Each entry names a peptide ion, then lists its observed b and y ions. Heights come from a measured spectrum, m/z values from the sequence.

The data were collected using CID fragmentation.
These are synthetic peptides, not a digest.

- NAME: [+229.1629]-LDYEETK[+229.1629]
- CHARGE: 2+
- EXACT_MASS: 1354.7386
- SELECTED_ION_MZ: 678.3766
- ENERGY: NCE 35
#MZ	Relative	label
343.254	14	b1
376.276	10	y1
458.281	98	b2
477.323	36	y2
606.366	28	y3
621.345	14	b3
735.409	17	y4
750.387	26	b4
879.430	29	b5
898.472	100	y5
980.477	9	b6
1013.499	38	y6

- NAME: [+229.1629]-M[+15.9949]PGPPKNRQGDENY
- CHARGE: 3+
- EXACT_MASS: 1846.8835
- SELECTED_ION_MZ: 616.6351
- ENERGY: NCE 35
#MZ	Relative	label
182.081	7	y1
296.124	7	y2
377.206	29	b1
425.167	14	y3
427.244	7	b6^2
484.265	14	b7^2
498.212	7	y8^2
531.280	43	b3
540.194	21	y4
562.316	79	b8^2
597.215	29	y5
626.345	14	b9^2
654.856	14	b10^2
659.313	7	y11^2
712.369	100	b11^2
736.350	14	y13^2
776.891	50	b12^2
833.912	36	b13^2
995.418	7	y8

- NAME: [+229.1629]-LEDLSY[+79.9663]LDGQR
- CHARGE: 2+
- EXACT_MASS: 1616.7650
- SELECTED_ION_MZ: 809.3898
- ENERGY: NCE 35
#MZ	Relative	label
303.178	2	y2
343.254	12	b1
360.199	72	y3
459.689	1	y7^2
472.297	17	b2
475.226	4	y4
587.324	87	b3
588.310	22	y5
700.408	15	b4
787.440	12	b5
831.340	5	y6
918.372	10	y7
1030.470	7	b6
1031.456	65	y8
1143.554	11	b7
1146.483	18	y9
1258.581	100	b8
1275.525	5	y10
1315.602	3	b9
1443.661	8	b10

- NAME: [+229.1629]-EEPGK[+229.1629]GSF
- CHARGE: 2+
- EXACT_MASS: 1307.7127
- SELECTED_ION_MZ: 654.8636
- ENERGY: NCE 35
#MZ	Relative	label
359.213	29	b1
411.240	3	y6^2
488.255	70	b2
500.297	19	b5^2
528.808	11	b6^2
572.324	22	b7^2
585.308	2	b3
642.330	4	b4
667.398	4	y4
724.419	5	y5
821.472	100	y6
950.514	17	y7
999.588	1	b5

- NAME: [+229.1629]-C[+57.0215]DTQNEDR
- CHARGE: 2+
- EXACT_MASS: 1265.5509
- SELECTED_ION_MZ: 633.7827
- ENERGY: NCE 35
#MZ	Relative	label
267.119	2	y4^2
290.146	19	y2
390.201	10	b1
419.188	3	y3
505.228	100	b2
533.231	3	y4
606.275	21	b3
661.290	3	y5
734.334	20	b4
762.338	86	y6
848.377	12	b5
877.365	9	y7
977.420	37	b6
1092.447	53	b7

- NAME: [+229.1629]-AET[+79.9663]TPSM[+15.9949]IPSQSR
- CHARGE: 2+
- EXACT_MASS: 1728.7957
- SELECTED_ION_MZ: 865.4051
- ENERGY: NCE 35
#MZ	Relative	label
301.207	6	b1
344.193	1	y6^2
390.210	1	y3
430.250	17	b2
477.242	1	y4
509.753	1	y9^2
574.294	51	y5
611.264	6	b3
650.784	1	y11^2
687.378	15	y6
712.312	7	b4
809.364	9	b5
834.414	25	y7
896.396	2	b6
921.446	3	y8
1018.499	68	y9
1043.432	5	b7
1119.546	100	y10
1156.516	26	b8
1300.560	5	y11
1429.603	1	y12
1468.659	1	b11
1555.691	2	b12

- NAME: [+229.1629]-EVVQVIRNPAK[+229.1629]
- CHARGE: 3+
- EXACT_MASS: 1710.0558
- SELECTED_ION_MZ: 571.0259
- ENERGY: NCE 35
#MZ	Relative	label
272.686	6	y3^2
329.708	2	y4^2
359.213	21	b1
376.276	36	y1
407.758	6	y5^2
447.313	17	y2
458.281	20	b2
464.301	7	y6^2
513.835	15	y7^2
527.335	74	b7^2
544.366	100	y3
557.350	20	b3
577.864	4	y8^2
584.356	63	b8^2
627.398	26	y9^2
632.882	5	b9^2
658.409	57	y4
668.401	18	b10^2
676.932	70	y10^2
685.408	41	b4
784.477	45	b5
814.510	3	y5
897.561	14	b6
927.594	2	y6
1026.662	1	y7
1053.662	3	b7
1167.705	2	b8
1335.795	1	b10

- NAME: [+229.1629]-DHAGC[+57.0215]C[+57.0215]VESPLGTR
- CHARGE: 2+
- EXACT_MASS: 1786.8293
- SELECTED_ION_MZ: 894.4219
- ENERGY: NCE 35
#MZ	Relative	label
276.167	1	y2
333.188	4	y3
345.197	52	b1
446.272	3	y4
482.256	35	b2
515.226	5	b7^2
543.325	25	y5
553.293	25	b3
579.747	5	b8^2
610.315	12	b4
623.263	12	b9^2
630.357	100	y6
671.789	5	b10^2
722.327	28	y13^2
728.332	6	b11^2
756.842	4	b12^2
759.400	21	y7
770.345	12	b5
807.366	7	b13^2
858.468	21	y8
930.376	8	b6
1018.499	29	y9
1029.444	22	b7
1158.487	77	b8
1178.529	15	y10
1235.551	70	y11
1245.519	14	b9
1306.588	47	y12
1342.572	1	b10
1443.647	70	y13
1455.656	4	b11
1512.677	3	b12
1613.725	7	b13

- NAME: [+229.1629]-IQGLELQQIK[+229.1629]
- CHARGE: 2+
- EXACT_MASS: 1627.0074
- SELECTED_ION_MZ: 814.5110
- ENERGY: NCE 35
#MZ	Relative	label
343.254	42	b1
376.276	82	y1
429.784	1	y5^2
471.313	40	b2
489.360	43	y2
528.334	31	b3
617.418	41	y3
641.418	41	b4
643.388	3	y9^2
745.477	38	y4
770.461	100	b5
858.561	68	y5
883.545	44	b6
987.604	48	y6
1011.604	46	b7
1100.688	15	y7
1139.662	55	b8
1157.709	57	y8
1252.746	45	b9
1285.768	50	y9

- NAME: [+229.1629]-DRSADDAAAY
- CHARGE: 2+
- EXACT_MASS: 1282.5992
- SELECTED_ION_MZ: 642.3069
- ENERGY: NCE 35
#MZ	Relative	label
253.118	3	y2
345.197	4	b1
387.701	37	b5^2
445.214	100	b6^2
480.733	17	b7^2
501.298	1	b2
510.219	1	y5
516.251	60	b8^2
551.770	81	b9^2
588.330	6	b3
625.246	3	y6
774.394	3	b5
889.421	3	b6
939.417	4	y9
960.458	4	b7
1031.495	10	b8
1102.533	4	b9

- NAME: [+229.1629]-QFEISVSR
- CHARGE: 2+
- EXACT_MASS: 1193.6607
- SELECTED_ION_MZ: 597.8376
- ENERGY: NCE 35
#MZ	Relative	label
175.119	9	y1
262.151	4	y2
358.229	42	b1
361.219	5	y3
448.251	14	y4
505.297	24	b2
561.336	85	y5
634.340	100	b3
690.378	20	y6
747.424	45	b4
834.456	46	b5
837.446	77	y7
933.524	26	b6
1020.556	41	b7

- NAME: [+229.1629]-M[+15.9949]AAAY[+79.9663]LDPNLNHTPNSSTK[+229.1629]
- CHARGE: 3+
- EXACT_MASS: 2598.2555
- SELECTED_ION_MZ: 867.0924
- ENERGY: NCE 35
#MZ	Relative	label
376.276	2	y1
377.206	1	b1
477.323	2	y2
519.280	1	b3
550.799	1	y8^2
564.355	2	y3
590.317	2	b4
607.820	1	y9^2
651.387	3	y4
664.362	2	y10^2
765.430	1	y5
769.910	100	y12^2
818.873	5	b12^2
827.423	4	y13^2
862.483	2	y6
917.923	1	b14^2
946.431	2	b6
963.531	6	y7
1061.458	51	b7
1076.517	1	y17^2
1100.590	2	y8
1112.036	1	y18^2
1214.633	1	y9
1499.680	1	b11

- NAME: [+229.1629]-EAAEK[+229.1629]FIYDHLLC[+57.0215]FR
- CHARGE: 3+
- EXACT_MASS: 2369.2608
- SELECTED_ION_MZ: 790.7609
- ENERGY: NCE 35
#MZ	Relative	label
322.187	1	y2
359.213	5	b1
423.226	1	y6^2
430.250	3	b2
480.740	2	y7^2
482.218	4	y3
494.297	10	b5^2
501.287	4	b3
562.271	1	y8^2
567.832	24	b6^2
595.302	6	y4
618.813	2	y9^2
624.374	25	b7^2
630.330	11	b4
692.348	3	y10^2
705.905	6	b8^2
708.386	8	y5
763.419	100	b9^2
831.948	9	b10^2
845.445	72	y6
870.977	12	y11^2
888.490	10	b11^2
935.498	3	y12^2
945.032	7	b12^2
960.472	6	y7
971.016	7	y13^2
1006.535	13	y14^2
1025.048	4	b13^2
1098.582	14	b14^2
1123.535	11	y8
1134.656	1	b6
1236.619	5	y9
1247.740	2	b7
1383.688	3	y10
1525.830	1	b9

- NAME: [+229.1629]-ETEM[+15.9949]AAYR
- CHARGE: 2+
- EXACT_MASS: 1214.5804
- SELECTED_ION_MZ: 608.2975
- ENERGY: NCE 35
#MZ	Relative	label
175.119	16	y1
314.150	2	y5^2
338.182	9	y2
359.213	60	b1
378.671	4	y6^2
409.219	15	y3
429.195	6	y7^2
460.260	18	b2
480.257	18	y4
589.303	100	b3
627.292	61	y5
736.339	13	b4
756.334	11	y6
807.376	32	b5
857.382	41	y7
878.413	86	b6
1041.476	62	b7